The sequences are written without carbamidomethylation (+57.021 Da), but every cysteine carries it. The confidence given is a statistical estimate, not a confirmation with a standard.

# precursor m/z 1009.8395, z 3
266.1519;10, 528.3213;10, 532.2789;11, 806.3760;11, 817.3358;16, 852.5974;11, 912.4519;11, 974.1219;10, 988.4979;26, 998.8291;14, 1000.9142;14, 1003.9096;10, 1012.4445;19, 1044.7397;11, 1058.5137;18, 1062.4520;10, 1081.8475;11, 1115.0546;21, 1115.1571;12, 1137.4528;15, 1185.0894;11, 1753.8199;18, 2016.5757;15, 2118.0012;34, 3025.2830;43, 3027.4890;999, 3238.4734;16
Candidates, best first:
- TLADNFHIPATNM[Oxidation]NPVIFAGDKPGQNTK (about even, 60%)
- something unlisted (about even, 40%)
Measured neutral mass: 3026.497 Da
Matched peaks: 1058.5137 y(20)(2+), 1115.0546 y(21)(2+), 912.4519 b(8), 3027.4890 prec

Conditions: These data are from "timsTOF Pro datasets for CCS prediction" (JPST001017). The sample was prepared from Escherichia coli. Sample details: run type: fraction series; extract: tryptic digest, SCX StageTip fractionation; fraction: SCX fraction 1. Digest: trypsin. Spectrometer: timsTOF Pro.